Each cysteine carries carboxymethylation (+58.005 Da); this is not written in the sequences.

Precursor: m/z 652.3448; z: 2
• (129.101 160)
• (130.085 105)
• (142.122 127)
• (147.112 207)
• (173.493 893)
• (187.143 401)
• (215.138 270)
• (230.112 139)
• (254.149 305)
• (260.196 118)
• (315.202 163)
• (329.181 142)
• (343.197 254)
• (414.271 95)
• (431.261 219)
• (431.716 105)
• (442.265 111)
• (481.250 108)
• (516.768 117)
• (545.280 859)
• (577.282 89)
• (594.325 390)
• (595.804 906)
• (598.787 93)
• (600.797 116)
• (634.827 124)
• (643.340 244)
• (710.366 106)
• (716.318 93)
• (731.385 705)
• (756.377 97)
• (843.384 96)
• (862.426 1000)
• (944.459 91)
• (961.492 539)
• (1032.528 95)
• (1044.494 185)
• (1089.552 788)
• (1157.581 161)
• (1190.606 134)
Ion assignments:
147.112,y(1) +K
260.196,y(2) +L
431.261,y(4) +GN
594.325,y(5) +Y
731.385,y(6) +H
862.426,y(7) +M
431.716,y(7)^2
961.492,y(8) +V
481.250,y(8)^2
1032.528,y(9) +A
516.768,y(9)^2
1089.552,y(10) +G
545.280,y(10)^2
1190.606,y(11) +T
595.804,y(11)^2
215.138,b(2) +LT
343.197,b(4) +GA
442.265,b(5) +V
710.366,b(7) +MH
1044.494,b(10) +YGN
1157.581,b(11) +L
129.101,y(1)-H2O
130.085,y(1)-NH3
944.459,y(8)-NH3
254.149,b(3)-H2O
187.143,a(2)
315.202,a(4)
414.271,a(5)
643.340,parent-H2O^2
230.112,TGA internal
329.181,TGAV internal
Possible sequences:
1. LTGAVMHYGNLK [confident]
Modifications: none
Elemental formula: C58H94N16O16S
Theoretical neutral mass: 1302.6754 Da
Intensity explained: 84%
Backbone bonds with an ion: 10 of 11
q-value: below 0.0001
Measured neutral mass: 1302.675 Da
Order not shown by the fragments: G9-N10

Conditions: Sample organism: Sus scrofa. Recorded for this sample: material: vocal fold; treatment: native (not decellularized). The sample was digested using trypsin. Mass spectrometer: Orbitrap Fusion.